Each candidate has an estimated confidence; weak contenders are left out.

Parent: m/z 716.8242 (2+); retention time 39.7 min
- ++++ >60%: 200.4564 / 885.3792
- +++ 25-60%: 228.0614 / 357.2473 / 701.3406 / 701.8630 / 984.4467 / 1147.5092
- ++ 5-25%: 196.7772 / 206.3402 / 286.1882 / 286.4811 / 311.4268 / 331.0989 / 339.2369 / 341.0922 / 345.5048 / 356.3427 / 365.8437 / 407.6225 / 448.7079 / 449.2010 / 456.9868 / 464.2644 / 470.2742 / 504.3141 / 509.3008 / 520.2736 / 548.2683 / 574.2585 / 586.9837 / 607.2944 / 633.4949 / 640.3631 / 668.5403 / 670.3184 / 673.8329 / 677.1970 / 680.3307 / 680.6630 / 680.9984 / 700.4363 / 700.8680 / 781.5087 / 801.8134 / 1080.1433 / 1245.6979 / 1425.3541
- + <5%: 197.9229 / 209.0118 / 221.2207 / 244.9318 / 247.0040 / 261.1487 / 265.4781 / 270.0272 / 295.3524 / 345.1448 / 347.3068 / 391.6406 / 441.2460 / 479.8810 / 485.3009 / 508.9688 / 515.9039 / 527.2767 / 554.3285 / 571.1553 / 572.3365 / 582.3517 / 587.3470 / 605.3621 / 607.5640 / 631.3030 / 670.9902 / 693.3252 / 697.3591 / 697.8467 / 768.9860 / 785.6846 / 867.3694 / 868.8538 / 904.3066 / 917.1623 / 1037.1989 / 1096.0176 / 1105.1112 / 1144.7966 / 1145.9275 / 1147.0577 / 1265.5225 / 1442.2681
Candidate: DGIYVYDTETEK (prob. 0.90)
Modifications: none | Chemical formula: C63H93N13O25 | Calculated mass: 1431.6406 Da | Backbone bonds with an ion: 4 of 11 | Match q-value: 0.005 | Observed mass: 1431.634 Da
Assignments: y5+ (607.2944) | y7+ (885.3792) | y8+ (984.4467) | y9+ (1147.5092) | y9++ (574.2585) | b4+ (449.2010) | b5+ (548.2683) | y7-H2O+ (867.3694) | b6-H2O+ (693.3252) | a5+ (520.2736)

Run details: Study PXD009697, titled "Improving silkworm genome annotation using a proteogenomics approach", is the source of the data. Species of origin: Bombyx mori. Proteolysis: trypsin. Spectra were acquired on LTQ Orbitrap.